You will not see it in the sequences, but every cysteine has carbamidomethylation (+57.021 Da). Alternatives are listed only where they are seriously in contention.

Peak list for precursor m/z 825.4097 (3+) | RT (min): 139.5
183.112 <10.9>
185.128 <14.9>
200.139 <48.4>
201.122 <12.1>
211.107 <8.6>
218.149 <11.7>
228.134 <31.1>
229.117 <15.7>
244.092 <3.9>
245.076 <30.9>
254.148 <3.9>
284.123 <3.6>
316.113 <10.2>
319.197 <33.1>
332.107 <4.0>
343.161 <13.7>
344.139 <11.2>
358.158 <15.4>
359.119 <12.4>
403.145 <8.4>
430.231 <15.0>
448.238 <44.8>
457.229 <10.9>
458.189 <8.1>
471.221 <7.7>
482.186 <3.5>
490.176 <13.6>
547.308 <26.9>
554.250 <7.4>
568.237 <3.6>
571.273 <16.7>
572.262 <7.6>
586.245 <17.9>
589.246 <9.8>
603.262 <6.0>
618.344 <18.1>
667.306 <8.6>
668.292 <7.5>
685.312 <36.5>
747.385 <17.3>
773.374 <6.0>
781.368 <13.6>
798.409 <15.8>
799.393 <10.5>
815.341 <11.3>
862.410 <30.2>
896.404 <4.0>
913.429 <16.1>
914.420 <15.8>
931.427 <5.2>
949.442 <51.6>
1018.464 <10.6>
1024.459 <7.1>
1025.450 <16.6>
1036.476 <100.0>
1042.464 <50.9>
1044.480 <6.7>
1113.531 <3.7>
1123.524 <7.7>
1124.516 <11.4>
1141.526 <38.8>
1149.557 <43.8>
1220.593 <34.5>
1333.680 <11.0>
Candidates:
- NLDQDVLDEVIAISSDEAVETAK [0.99]
Chemical formula: C104H172N26O43
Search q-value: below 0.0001
Observed mass: 2473.207 Da
Fragment matches: 218.149 -> y2; 319.197 -> y3; 448.238 -> y4; 547.308 -> y5; 618.344 -> y6; 747.385 -> y7; 862.410 -> y8; 949.442 -> y9; 1036.476 -> y10; 1149.557 -> y11; 1220.593 -> y12; 1333.680 -> y13; 228.134 -> b2; 343.161 -> b3; 471.221 -> b4; 586.245 -> b5; 685.312 -> b6; 913.429 -> b8; 1042.464 -> b9; 1141.526 -> b10; 201.122 -> y2-NH3; 430.231 -> y4-H2O; 931.427 -> y9-H2O; 1018.464 -> y10-H2O; 211.107 -> b2-NH3; 568.237 -> b5-H2O; 667.306 -> b6-H2O; 668.292 -> b6-NH3; 781.368 -> b7-NH3; 896.404 -> b8-NH3; 1024.459 -> b9-H2O; 1123.524 -> b10-H2O; 1124.516 -> b10-NH3; 200.139 -> a2; 1113.531 -> a10; 185.128 -> int. IA; 229.117 -> int. LD; 244.092 -> int. DQ; 245.076 -> int. DE; 316.113 -> int. DEA; 332.107 -> int. SDE; 358.158 -> int. LDE; 359.119 -> int. DQD; 403.145 -> int. SDEA; 457.229 -> int. VLDE; 458.189 -> int. DQDV

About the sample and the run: Sample: Glycine max. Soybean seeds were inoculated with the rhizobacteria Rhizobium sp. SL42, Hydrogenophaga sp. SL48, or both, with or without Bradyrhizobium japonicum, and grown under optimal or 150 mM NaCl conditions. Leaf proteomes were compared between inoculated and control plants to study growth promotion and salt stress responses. Sample conditions: material: leaf; setting: growth chamber, vermiculite; time: 28 days after planting. The digest was prepared with trypsin. The instrument in this experiment was Q Exactive HF.